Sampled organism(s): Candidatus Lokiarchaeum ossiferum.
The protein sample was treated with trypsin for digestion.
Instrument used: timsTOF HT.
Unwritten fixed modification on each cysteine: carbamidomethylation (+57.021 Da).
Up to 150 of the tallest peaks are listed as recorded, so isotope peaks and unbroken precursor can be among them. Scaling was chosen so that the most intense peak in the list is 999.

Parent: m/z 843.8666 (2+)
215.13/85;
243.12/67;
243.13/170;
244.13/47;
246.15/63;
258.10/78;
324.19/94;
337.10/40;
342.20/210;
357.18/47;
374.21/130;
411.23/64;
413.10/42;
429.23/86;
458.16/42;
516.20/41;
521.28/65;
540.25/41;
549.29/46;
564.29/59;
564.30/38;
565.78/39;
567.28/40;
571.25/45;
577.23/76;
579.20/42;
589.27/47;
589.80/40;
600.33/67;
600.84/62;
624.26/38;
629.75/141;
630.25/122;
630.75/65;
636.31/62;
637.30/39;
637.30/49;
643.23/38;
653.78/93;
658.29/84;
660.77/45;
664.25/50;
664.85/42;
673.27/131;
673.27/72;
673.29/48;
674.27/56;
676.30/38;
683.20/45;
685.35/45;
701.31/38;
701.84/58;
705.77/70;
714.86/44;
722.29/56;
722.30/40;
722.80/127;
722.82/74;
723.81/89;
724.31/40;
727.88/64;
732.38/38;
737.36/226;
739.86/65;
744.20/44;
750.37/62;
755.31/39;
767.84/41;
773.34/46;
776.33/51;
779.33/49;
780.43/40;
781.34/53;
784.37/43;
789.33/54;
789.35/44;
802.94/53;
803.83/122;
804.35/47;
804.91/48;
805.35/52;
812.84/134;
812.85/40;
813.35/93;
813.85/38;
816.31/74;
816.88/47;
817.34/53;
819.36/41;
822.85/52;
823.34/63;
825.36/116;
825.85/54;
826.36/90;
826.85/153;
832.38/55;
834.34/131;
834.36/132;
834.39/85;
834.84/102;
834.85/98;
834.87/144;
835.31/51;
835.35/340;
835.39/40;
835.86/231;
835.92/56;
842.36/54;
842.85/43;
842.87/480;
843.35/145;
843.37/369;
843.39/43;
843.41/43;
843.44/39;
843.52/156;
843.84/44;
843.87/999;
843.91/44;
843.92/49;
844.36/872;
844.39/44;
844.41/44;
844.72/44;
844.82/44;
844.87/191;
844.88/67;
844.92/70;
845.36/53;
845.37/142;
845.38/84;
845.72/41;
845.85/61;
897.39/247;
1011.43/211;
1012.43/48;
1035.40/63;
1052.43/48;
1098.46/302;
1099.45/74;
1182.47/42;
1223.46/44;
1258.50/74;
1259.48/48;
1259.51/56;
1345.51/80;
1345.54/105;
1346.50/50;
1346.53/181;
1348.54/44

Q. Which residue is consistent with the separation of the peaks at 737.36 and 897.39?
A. The gap is 160.03, which matches cysteine (C) with carbamidomethylation, residue mass 160.03.

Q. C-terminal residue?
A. That is arginine (R).

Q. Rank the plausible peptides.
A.
* ELVSCSNCTDFQAR (99%)

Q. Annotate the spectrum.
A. 246.15 y2, 374.21 y3, 521.28 y4, 636.31 y5, 737.36 y6, 897.39 y7, 1011.43 y8, 1098.46 y9, 1258.50 y10, 629.75 y10^2, 1345.51 y11, 673.27 y11^2, 722.80 y12^2, 779.33 y13^2, 243.13 b2, 342.20 b3, 429.23 b4, 589.27 b5, 676.30 b6, 664.25 y11-18^2, 411.23 b4-18, 571.25 b5-18, 658.29 b6-18, 835.35 precursor-17^2, 843.87 precursor^2, 244.13 b2 iso1, 630.25 y10^2 iso1, 630.75 y10^2 iso2, 835.86 precursor-17^2 iso1, 844.36 precursor^2 iso1, 1259.51 y10 iso1

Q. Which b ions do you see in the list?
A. b2, b3, b4, b5 and b6.

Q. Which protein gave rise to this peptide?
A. Serine--tRNA ligase (NEF87_002830, A0ABY6HSQ2), residues 349 to 362.

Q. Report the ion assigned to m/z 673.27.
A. m/z 673.27: y11^2, the last 11 residues (SCSNCTDFQAR), charge 2+.

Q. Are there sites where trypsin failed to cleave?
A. No.